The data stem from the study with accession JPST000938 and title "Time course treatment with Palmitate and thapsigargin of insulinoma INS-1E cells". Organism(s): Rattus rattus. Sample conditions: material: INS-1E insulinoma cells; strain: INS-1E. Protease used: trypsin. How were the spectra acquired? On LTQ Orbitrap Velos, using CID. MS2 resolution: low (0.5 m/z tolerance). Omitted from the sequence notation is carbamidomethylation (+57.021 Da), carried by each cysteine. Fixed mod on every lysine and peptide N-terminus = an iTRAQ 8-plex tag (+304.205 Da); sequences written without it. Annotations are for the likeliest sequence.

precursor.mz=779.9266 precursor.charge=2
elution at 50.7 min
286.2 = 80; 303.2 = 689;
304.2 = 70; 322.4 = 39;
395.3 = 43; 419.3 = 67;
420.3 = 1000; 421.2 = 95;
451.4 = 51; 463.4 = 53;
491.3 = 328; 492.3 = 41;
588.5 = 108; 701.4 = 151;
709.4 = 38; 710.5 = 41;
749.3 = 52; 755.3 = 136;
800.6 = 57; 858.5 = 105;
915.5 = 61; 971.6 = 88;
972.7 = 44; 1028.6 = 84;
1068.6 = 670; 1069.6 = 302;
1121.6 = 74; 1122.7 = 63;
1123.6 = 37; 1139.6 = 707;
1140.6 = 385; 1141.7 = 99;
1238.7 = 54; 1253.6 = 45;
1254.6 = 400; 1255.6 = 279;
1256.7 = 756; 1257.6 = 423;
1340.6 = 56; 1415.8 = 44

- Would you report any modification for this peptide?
  Nope.

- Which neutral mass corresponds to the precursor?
  1557.839 Da, calculated as (m/z − 1.00728) × 2.

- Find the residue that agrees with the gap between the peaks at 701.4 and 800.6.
  gap=99.2; residue=valine (V); residue mass=99.1

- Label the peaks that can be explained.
  303.2: y2 +QR; 701.4: y6; 800.6: y7 +V; 971.6: y9 +GN; 1068.6: y10 +P; 1139.6: y11 +A; 420.3: b1 +D; 491.3: b2 +A; 588.5: b3 +P; 858.5: b6 +GNV; 915.5: b7 +G; 1028.6: b8 +L; 1256.7: b10 +LD; 286.2: y2-NH3; 1121.6: y11-H2O; 1238.7: b10-H2O; 463.4: a2; 421.2: b1 iso1; 492.3: b2 iso1; 972.7: y9 iso1; 1069.6: y10 iso1; 1140.6: y11 iso1; 1257.6: b10 iso1

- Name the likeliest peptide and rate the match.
  DAPGNVGLLDQR - confident, 99%

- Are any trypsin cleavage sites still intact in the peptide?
  Zero missed sites.

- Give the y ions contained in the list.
  y2, y6, y7, y9, y10 and y11.